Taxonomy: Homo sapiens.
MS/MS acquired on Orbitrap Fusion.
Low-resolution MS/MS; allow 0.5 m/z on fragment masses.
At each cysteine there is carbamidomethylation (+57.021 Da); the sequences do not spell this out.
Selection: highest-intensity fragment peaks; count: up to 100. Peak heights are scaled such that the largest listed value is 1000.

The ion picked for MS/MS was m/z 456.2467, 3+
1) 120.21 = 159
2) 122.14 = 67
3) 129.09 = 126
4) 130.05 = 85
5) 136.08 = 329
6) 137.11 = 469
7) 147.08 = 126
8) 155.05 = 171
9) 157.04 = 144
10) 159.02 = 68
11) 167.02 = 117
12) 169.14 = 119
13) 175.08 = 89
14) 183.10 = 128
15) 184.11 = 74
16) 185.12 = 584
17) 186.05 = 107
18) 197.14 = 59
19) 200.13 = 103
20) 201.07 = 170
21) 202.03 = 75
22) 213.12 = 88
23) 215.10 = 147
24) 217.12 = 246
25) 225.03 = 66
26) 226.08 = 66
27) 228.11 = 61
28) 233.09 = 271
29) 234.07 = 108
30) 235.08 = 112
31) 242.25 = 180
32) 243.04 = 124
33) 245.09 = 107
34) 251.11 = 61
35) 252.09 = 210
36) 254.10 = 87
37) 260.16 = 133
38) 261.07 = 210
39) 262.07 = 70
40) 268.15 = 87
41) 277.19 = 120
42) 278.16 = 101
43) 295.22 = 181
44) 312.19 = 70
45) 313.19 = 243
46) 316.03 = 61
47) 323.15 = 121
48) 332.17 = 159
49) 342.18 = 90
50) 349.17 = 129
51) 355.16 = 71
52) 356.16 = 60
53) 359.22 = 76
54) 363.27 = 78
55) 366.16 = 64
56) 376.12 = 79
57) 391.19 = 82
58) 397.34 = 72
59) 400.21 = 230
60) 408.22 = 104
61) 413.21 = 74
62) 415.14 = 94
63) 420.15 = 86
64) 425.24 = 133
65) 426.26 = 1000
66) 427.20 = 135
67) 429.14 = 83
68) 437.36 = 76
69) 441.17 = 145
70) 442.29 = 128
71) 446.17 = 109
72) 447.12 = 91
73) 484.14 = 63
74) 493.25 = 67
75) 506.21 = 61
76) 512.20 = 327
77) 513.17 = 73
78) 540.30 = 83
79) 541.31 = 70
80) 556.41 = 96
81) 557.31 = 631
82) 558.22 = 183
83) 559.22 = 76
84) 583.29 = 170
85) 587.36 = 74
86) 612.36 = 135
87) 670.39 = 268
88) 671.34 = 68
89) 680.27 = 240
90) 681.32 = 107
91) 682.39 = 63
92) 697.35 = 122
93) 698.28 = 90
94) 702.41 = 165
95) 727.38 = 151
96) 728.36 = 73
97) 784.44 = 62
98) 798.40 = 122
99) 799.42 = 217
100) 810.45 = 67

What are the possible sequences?
K[+8.0142]DPYANLMLQR[+10.0083] (99%)

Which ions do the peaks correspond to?
185.12: y1; 313.19: y2; 426.26: y3; 557.31: y4; 670.39: y5; 784.44: y6; 252.09: b2; 175.08: b3²⁺; 512.20: b4; 583.29: b5; 697.35: b6; 810.45: b7; 408.22: y3-H2O; 540.30: y4-NH3; 235.08: b2-NH3; 332.17: b3-NH3; 349.17: b3 or b6²⁺; 136.08: immonium Y; 427.20: y3+i; 513.17: b4+i; 671.34: y5+i

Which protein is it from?
Protein PAT1 homolog 1 (PATL1, Q86TB9), residues 398 to 408.

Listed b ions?
b2, b3, b4, b5, b6 and b7.

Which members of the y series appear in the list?
y1, y2, y3, y4, y5 and y6.